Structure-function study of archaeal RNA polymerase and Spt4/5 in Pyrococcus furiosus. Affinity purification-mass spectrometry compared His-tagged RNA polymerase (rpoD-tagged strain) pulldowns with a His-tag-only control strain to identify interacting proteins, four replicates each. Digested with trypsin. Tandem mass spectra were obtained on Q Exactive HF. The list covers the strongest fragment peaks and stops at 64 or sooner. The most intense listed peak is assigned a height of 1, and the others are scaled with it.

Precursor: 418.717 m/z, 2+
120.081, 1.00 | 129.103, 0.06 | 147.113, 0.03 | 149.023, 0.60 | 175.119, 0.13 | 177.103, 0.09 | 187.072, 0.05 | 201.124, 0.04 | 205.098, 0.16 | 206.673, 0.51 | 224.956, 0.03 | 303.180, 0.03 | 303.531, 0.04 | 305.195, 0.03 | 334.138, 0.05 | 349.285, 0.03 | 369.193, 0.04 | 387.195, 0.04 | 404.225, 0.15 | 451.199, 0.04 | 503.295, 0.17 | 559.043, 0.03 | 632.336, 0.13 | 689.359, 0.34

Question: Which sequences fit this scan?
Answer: FGEVTGAR
Probability correct: 0.99

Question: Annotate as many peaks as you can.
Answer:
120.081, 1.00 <immonium F> | 129.103, 0.06 <?> | 147.113, 0.03 <?> | 149.023, 0.60 <?> | 175.119, 0.13 <y1> | 177.103, 0.09 <a2> | 187.072, 0.05 <internal GE> | 201.124, 0.04 <internal VT> | 205.098, 0.16 <b2> | 206.673, 0.51 <?> | 224.956, 0.03 <?> | 303.180, 0.03 <y3> | 303.531, 0.04 <?> | 305.195, 0.03 <?> | 334.138, 0.05 <b3> | 349.285, 0.03 <?> | 369.193, 0.04 <?> | 387.195, 0.04 <y4-NH3> | 404.225, 0.15 <y4> | 451.199, 0.04 <?> | 503.295, 0.17 <y5> | 559.043, 0.03 <?> | 632.336, 0.13 <y6> | 689.359, 0.34 <y7>

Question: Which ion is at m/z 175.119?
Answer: mz=175.119; ion=y1; description=the last residue (R), charge 1+

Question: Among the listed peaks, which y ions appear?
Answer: y1, y3, y4, y5, y6 and y7.

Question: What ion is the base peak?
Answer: The ion observed at m/z 120.081 is immonium F. It represents the immonium ion of phenylalanine.